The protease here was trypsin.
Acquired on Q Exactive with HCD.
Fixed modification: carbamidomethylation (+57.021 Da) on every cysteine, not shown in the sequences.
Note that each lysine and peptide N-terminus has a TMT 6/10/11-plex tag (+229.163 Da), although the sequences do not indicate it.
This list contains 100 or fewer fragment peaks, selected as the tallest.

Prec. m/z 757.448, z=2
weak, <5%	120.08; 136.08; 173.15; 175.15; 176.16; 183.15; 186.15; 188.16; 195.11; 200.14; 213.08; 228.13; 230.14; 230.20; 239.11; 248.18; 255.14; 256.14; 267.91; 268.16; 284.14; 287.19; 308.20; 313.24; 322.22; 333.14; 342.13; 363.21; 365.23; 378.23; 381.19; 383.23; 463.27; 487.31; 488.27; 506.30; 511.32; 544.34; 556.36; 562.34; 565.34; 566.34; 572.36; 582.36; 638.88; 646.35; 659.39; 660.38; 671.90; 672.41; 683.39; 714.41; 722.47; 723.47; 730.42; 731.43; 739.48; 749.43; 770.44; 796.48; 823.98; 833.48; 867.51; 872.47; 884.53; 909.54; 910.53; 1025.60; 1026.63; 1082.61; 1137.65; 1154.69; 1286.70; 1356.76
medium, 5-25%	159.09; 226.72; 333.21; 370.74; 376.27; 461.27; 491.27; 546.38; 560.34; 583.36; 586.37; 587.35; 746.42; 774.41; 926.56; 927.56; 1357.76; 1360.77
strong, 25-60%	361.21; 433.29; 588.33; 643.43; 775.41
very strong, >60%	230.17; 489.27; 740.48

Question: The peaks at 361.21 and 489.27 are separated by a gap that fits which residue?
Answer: The separation is 128.06, consistent with glutamine (Q) at residue mass 128.06.

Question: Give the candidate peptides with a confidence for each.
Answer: MQVWPPIGK
Est. probability: 0.99
Competing matches: nothing close

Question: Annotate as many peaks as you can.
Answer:
mz,ion
740.48,y5
489.27,b2
230.17,whole tag
588.33,b3
643.43,y4
433.29,y2
361.21,b1
560.34,a3
774.41,b4
746.42,a4
333.21,a1
461.27,a2
376.27,y1
926.56,y6
159.09,immonium W
546.38,y3
370.74,y5^2
322.22,y4^2
256.14,int WP-28
228.13,int QV
200.14,int QV-28
308.20,int PPI
381.19,int WPP
195.11,int PP
284.14,int WP
268.16,int PIG

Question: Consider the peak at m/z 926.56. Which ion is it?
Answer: Peak at m/z 926.56, assigned y6: the last 6 residues (WPPIGK), charge 1+.

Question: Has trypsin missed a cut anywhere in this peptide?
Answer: Missed sites: 0.